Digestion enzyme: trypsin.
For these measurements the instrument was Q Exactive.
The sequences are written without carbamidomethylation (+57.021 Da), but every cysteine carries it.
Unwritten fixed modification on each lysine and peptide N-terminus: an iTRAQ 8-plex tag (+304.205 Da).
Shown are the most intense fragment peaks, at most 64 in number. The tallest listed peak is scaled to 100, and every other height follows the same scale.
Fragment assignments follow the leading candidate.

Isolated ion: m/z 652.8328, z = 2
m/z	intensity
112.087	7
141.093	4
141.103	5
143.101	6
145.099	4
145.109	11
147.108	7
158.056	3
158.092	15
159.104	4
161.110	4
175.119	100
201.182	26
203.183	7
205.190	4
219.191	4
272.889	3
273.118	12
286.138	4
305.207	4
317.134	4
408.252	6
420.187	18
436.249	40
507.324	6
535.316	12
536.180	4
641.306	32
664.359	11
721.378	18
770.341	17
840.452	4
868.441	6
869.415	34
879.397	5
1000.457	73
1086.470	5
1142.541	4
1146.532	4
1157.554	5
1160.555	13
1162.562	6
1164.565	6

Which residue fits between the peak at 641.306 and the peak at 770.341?
It works out to 129.035, which fits glutamate (E) (residue mass 129.043).

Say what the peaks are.
175.119 -> y1 | 436.249 -> b1 | 869.415 -> y7 | 641.306 -> y5 | 721.378 -> b4 | 420.187 -> y3-17 | 770.341 -> y6 | 158.092 -> y1-17 | 535.316 -> b2 | 273.118 -> y2-17 | 664.359 -> b3 | 112.087 -> immonium R-17 | 868.441 -> b5 | 507.324 -> a2 | 408.252 -> a1 | 840.452 -> a5 | 286.138 -> internal VEG | 305.207 -> intact tag

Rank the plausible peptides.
{"MVEGFFDR": 0.99}

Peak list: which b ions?
b1, b2, b3, b4 and b5.